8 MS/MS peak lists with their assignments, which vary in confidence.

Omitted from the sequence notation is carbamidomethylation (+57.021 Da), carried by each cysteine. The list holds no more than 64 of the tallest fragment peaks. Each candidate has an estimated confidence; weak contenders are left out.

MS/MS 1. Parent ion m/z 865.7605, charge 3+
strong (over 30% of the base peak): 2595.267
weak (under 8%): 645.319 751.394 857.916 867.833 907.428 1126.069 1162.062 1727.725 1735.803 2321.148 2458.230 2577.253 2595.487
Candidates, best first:
  HHAAYVNNLNATEEK[+72.0211]YHEALAK [0.25]
  HHAAYVNNLNATEEKYHEALAK[+72.0211] [0.10]
The peaks do not settle the modification site.
Measured neutral mass: 2594.260 Da
Annotated peaks for the first candidate: 645.319 is y(10)^2+ | 907.428 is b(8) | 2321.148 is y(20) | 2458.230 is y(21) | 2595.267 is precursor

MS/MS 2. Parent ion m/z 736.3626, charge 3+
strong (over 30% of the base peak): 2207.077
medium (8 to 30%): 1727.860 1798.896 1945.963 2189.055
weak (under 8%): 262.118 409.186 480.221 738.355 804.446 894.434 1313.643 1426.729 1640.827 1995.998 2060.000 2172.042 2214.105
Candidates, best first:
  FNFASDVIDHWASVEK[+86.0368]AGK [0.40]
Measured neutral mass: 2206.066 Da
Annotated peaks: 262.118 is b(2) | 409.186 is b(3) | 480.221 is b(4) | 804.446 is y(7) | 894.434 is b(8) | 1313.643 is y(11) | 1426.729 is y(12) | 1640.827 is y(14) | 1727.860 is y(15) | 1798.896 is y(16) | 1945.963 is y(17) | 2060.000 is y(18) | 2207.077 is precursor

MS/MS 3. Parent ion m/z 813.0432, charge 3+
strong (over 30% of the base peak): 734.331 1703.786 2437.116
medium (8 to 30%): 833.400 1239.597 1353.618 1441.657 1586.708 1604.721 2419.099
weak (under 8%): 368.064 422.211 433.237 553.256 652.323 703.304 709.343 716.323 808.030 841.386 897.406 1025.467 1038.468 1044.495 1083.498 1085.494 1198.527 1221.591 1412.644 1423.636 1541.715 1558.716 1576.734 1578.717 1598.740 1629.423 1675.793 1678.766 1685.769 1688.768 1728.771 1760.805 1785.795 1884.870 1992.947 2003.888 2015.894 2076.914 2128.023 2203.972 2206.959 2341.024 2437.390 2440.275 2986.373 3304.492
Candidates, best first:
  HQGVMVGMGQK[+86.0368]DSYVGDEAQSK [0.90]
Formula: C101H161N29O37S2 | Monoisotopic mass: 2436.1050 Da | Share of listed intensity explained: 80% | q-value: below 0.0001 | Measured neutral mass: 2436.108 Da
Annotated peaks: 422.211 is b(4) | 433.237 is y(4) | 553.256 is b(5) | 652.323 is b(6) | 709.343 is b(7) | 716.323 is y(7)-H2O | 734.331 is y(7) | 833.400 is y(8) | 897.406 is b(9) | 1025.467 is b(10) | 1038.468 is b(19)^2+ | 1083.498 is y(10) | 1198.527 is y(11) | 1221.591 is b(11)-H2O | 1239.597 is b(11) | 1412.644 is y(12) | 1423.636 is b(13)-H2O | 1441.657 is b(13) | 1586.708 is b(14)-H2O | 1604.721 is b(14) | 1675.793 is a(15) | 1685.769 is b(15)-H2O | 1703.786 is b(15) | 1728.771 is y(15) | 1760.805 is b(16) | 1785.795 is y(16) | 1884.870 is y(17) | 2015.894 is y(18) | 2203.972 is b(20) | 2437.116 is precursor

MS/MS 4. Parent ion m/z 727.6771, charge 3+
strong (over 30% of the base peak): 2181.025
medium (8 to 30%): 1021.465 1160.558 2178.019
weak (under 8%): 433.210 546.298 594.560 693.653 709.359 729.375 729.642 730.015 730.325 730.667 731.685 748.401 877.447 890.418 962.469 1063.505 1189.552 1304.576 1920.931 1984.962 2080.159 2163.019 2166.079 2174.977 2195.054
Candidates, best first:
  MEEFKDQLPADECNK[+86.0368]LK [0.35]
Measured neutral mass: 2180.009 Da
Annotated peaks: 748.401 is y(5) | 877.447 is y(6) | 1021.465 is b(8) | 1063.505 is y(8) | 1160.558 is y(9) | 1189.552 is b(10) | 1304.576 is b(11) | 1920.931 is y(15) | 2181.025 is precursor

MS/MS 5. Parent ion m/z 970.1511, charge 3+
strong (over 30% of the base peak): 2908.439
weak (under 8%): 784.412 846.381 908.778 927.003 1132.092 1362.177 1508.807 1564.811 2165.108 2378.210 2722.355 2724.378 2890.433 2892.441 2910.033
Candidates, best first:
  SVTNEDVTQEQLGGAK[+86.0368]THTTVSGVAHR [0.30]
Measured neutral mass: 2907.431 Da
Annotated peaks: 846.381 is b(8) | 1132.092 is y(21)^2+ | 1564.811 is y(15) | 2378.210 is y(22) | 2722.355 is y(25) | 2908.439 is precursor

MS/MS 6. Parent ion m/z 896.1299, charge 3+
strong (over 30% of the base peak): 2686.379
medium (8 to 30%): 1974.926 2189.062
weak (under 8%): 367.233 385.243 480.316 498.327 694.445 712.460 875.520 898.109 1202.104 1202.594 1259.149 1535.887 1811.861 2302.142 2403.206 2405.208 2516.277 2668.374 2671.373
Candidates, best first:
  GILTLK[+114.0429]YPIEHGIVTNWDDMEK [0.30]
Measured neutral mass: 2685.368 Da
Annotated peaks: 367.233 is b(4)-H2O | 385.243 is b(4) | 480.316 is b(5)-H2O | 498.327 is b(5) | 875.520 is b(15)^2+ | 1202.104 is y(19)^2+ | 2189.062 is y(17) | 2302.142 is y(18) | 2403.206 is y(19) | 2516.277 is y(20) | 2686.379 is precursor

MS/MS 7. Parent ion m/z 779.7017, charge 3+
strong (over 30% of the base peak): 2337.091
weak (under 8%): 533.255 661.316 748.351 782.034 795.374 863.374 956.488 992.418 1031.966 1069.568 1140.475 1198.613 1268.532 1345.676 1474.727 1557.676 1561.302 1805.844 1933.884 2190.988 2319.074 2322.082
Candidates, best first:
  KHAEEK[+86.0368]FIEFEDSQEQEK [0.75]
  K[+86.0368]HAEEKFIEFEDSQEQEK [0.10]
The peaks do not settle the modification site.
Measured neutral mass: 2336.083 Da
Annotated peaks for the first candidate: 533.255 is y(4) | 661.316 is y(5) | 748.351 is y(6) | 795.374 is b(12)^2+ | 863.374 is y(7) | 956.488 is b(7) | 992.418 is y(8) | 1069.568 is b(8) | 1198.613 is b(9) | 1268.532 is y(10) | 1345.676 is b(10) | 1474.727 is b(11) | 1933.884 is b(15) | 2190.988 is b(17) | 2337.091 is precursor

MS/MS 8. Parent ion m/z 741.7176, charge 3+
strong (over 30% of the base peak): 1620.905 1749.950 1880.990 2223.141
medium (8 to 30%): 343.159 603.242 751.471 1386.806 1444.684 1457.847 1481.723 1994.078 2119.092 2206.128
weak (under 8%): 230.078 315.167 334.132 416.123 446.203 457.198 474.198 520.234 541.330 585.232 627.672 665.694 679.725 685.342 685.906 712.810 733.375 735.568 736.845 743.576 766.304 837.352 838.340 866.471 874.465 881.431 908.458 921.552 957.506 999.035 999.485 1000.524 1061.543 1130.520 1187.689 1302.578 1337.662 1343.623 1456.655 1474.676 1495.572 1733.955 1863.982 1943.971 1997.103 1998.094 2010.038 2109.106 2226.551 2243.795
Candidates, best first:
  NDLMEYAK[+72.0211]QHGIPIPVTPK [0.80]
Measured neutral mass: 2222.131 Da
Annotated peaks: 230.078 is b(2) | 315.167 is a(3) | 343.159 is b(3) | 446.203 is a(4) | 474.198 is b(4) | 541.330 is y(5) | 585.232 is b(5)-H2O | 603.242 is b(5) | 627.672 is y(16)^3+ | 736.845 is b(12)^2+ | 751.471 is y(7) | 766.304 is b(6) | 837.352 is b(7) | 866.471 is y(15)-H2O^2+ | 881.431 is b(15)-H2O^2+ | 1302.578 is b(10) | 1386.806 is y(12) | 1457.847 is y(13) | 1620.905 is y(14) | 1749.950 is y(15) | 1863.982 is y(16)-NH3 | 1880.990 is y(16) | 1994.078 is y(17) | 2109.106 is y(18) | 2223.141 is precursor

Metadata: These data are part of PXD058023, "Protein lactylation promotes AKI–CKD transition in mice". Source organism: Mus musculus. The proteins were cleaved with trypsin. Recorded on timsTOF Pro. Multiply charged fragments may be listed at their singly charged m/z, since the data were charge-deconvoluted.